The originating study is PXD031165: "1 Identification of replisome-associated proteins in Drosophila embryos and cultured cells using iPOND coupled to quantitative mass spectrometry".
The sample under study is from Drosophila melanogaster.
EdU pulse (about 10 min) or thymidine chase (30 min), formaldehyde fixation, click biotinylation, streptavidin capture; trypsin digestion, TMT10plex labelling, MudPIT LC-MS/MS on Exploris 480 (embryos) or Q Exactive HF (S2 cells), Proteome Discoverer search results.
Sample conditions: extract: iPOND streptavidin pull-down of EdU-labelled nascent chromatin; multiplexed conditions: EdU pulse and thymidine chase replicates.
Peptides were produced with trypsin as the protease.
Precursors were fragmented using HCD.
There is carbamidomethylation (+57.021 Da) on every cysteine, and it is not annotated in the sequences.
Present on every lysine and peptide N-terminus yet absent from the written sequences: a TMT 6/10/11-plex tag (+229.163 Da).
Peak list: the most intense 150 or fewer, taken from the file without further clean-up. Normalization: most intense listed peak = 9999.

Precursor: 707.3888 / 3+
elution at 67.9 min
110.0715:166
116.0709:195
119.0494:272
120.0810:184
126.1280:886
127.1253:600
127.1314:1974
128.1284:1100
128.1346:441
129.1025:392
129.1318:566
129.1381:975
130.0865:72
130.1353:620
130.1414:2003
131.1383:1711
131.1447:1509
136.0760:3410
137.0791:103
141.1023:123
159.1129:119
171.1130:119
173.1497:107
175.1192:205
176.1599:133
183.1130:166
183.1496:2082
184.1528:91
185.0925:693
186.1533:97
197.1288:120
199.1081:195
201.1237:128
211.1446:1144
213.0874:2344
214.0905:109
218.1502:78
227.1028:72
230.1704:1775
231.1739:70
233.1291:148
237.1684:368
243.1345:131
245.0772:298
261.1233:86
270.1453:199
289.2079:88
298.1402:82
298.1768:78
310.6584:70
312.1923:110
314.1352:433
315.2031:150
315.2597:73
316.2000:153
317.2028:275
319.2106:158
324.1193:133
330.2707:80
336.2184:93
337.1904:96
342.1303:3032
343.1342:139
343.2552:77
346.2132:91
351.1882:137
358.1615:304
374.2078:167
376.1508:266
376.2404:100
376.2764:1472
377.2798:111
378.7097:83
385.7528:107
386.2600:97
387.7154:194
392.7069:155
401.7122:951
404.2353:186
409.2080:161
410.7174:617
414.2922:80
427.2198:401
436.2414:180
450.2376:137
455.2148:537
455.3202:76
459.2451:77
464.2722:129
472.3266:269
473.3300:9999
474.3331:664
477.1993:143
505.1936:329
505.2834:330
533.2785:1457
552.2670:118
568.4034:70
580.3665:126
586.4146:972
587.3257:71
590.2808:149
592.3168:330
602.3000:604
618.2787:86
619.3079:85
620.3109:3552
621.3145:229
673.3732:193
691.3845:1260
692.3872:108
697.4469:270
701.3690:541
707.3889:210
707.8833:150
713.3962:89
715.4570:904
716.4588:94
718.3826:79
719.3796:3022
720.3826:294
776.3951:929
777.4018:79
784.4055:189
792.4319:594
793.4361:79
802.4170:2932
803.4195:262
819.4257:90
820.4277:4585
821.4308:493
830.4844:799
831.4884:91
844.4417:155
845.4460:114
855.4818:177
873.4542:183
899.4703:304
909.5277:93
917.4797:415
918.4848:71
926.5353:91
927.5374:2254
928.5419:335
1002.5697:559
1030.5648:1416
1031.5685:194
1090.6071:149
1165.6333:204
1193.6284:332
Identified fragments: 126.1280 -> tag reporter; 127.1253 -> tag reporter; 127.1314 -> tag reporter; 128.1284 -> tag reporter; 128.1346 -> tag reporter; 129.1318 -> tag reporter; 129.1381 -> tag reporter; 130.1353 -> tag reporter; 130.1414 -> tag reporter; 131.1383 -> tag reporter; 131.1447 -> tag reporter; 136.0760 -> immonium Y; 137.0791 -> immonium Y 13C; 171.1130 -> internal TP-28; 183.1130 -> internal VT-18; 183.1496 -> internal PI-28; 184.1528 -> internal PI-28 13C; 185.0925 -> internal PD-28; 199.1081 -> internal TP; 201.1237 -> internal VT; 211.1446 -> internal PI; 213.0874 -> internal PD; 214.0905 -> internal PD 13C; 230.1704 -> intact tag; 231.1739 -> intact tag 13C; 233.1291 -> internal YP-28; 237.1684 -> y2^2; 243.1345 -> internal EL; 245.0772 -> internal DE; 261.1233 -> internal YP; 289.2079 -> a1; 298.1768 -> internal VTP; 312.1923 -> internal TPI; 317.2028 -> b1; 324.1193 -> internal PDE-18; 342.1303 -> internal PDE; 343.1342 -> internal PDE 13C; 358.1615 -> internal DEL; 374.2078 -> internal PIY; 376.1508 -> internal YPD; 376.2404 -> a2; 376.2764 -> y1; 377.2798 -> y1 13C; 404.2353 -> b2; 455.2148 -> internal PDEL; 455.3202 -> y2-18; 464.2722 -> y6^2; 473.3300 -> y2; 474.3331 -> y2 13C; 505.1936 -> internal YPDE; 505.2834 -> a3; 533.2785 -> b3; 552.2670 -> internal PDELP; 568.4034 -> y3-18; 586.4146 -> y3; 592.3168 -> a4; 602.3000 -> b4-18; 620.3109 -> b4; 621.3145 -> b4 13C; 691.3845 -> a5; 692.3872 -> a5 13C; 697.4469 -> y4-18; 701.3690 -> b5-18; 707.3889 -> parent^3; 715.4570 -> y4; 716.4588 -> y4 13C; 719.3796 -> b5; 720.3826 -> b5 13C; 792.4319 -> a6; 793.4361 -> a6 13C; 802.4170 -> b6-18; 803.4195 -> b6-18 13C; 820.4277 -> b6; 821.4308 -> b6 13C; 830.4844 -> y5; 831.4884 -> y5 13C; 899.4703 -> b7-18; 909.5277 -> y6-18; 917.4797 -> b7; 918.4848 -> b7 13C; 927.5374 -> y6; 928.5419 -> y6 13C; 1002.5697 -> a8; 1030.5648 -> b8; 1031.5685 -> b8 13C; 1090.6071 -> y7; 1165.6333 -> a9; 1193.6284 -> b9
Interpretation: SSESVTPIYPDELPK
Estimated probability: 99%
Elemental formula: C90[13C]8H156N18[15N]2O31
Calculated monoisotopic mass: 2119.1454 Da
Mass error: -0.4 ppm
Residues the ladder does not order: none